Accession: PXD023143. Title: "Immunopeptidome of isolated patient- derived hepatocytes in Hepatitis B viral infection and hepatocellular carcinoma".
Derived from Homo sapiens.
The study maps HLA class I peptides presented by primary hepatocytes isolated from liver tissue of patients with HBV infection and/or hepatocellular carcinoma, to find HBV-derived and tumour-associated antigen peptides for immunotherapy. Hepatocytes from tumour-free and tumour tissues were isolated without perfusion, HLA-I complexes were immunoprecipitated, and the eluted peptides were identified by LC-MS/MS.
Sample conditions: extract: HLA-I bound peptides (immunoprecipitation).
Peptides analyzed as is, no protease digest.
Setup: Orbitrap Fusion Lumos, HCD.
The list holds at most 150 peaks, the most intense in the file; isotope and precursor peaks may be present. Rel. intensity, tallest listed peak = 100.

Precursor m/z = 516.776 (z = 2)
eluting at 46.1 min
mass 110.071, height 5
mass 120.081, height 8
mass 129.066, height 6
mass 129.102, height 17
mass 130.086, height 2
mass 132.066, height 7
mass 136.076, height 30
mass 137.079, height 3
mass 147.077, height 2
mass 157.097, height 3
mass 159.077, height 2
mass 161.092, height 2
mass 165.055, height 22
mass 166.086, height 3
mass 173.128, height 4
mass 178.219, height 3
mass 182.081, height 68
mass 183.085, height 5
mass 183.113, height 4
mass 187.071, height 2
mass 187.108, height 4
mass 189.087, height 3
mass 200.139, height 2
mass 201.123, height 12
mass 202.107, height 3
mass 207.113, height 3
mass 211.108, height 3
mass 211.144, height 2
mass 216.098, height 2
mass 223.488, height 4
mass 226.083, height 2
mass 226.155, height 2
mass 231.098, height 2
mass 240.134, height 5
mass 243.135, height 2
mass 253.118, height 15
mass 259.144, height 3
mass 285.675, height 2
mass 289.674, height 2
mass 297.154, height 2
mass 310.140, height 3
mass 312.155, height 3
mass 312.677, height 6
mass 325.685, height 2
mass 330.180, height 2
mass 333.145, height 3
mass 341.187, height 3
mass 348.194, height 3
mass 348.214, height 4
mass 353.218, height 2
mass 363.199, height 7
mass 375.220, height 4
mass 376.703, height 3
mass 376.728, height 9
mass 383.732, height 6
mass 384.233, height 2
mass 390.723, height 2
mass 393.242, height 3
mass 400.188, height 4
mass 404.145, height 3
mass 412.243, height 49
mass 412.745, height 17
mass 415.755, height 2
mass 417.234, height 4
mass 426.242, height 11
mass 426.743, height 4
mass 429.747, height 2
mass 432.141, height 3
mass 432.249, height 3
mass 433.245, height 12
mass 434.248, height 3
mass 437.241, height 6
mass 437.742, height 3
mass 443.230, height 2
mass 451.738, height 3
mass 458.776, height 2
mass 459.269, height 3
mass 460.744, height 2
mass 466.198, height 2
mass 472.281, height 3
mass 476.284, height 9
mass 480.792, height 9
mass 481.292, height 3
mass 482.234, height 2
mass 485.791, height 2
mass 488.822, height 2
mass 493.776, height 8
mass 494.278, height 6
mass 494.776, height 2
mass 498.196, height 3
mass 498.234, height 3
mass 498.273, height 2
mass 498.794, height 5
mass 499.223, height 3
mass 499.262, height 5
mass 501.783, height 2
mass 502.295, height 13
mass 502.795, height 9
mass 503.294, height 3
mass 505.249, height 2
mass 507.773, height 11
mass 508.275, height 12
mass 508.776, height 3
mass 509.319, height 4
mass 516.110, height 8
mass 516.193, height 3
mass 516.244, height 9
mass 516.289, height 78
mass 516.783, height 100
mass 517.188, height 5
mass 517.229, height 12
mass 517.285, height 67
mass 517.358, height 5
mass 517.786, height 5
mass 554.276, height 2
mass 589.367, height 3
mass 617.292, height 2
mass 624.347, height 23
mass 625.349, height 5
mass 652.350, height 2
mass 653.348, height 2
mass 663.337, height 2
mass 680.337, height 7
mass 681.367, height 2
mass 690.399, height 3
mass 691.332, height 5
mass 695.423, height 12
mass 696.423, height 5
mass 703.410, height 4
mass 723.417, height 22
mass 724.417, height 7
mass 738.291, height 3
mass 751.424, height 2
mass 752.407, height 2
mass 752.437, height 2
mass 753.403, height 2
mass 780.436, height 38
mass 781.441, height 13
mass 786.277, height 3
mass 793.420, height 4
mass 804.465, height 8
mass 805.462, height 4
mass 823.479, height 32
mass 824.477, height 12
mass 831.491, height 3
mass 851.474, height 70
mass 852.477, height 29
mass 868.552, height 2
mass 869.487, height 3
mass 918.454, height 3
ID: (pyro)-QKLRDVGAY (confidence 0.99)
PTMs: cyclisation to pyroglutamate on the N-terminus
Chemical formula: C46H73N13O14
Explained intensity: 39%
Bond coverage: 7 of 8
Protein's organism: Homo sapiens
Order not fixed by the main ion series: Q1-K2
Assigned peaks: y1 182.081; y2 253.118; y3 310.140; y6 680.337; y7 793.420; b2 240.134; b3 353.218; b4 509.319; b5 624.347; b5++ 312.677; b6 723.417; b7 780.436; b7++ 390.723; b8 851.474; b8++ 426.242; b8-H2O++ 417.234; a6 695.423; a7 752.437; a8 823.479; precursor-H2O++ 507.773; internal GA 129.066; internal VG-CO 129.102; internal VG 157.097; immonium Y 136.076; immonium Y isotope 137.079; y1 isotope 183.085; b8++ isotope 426.743; precursor-H2O++ isotope 508.275; precursor-H2O++ 2nd isotope 508.776; b5 isotope 625.349; a6 isotope 696.423; b6 isotope 724.417; b7 isotope 781.441; a8 isotope 824.477; b8 isotope 852.477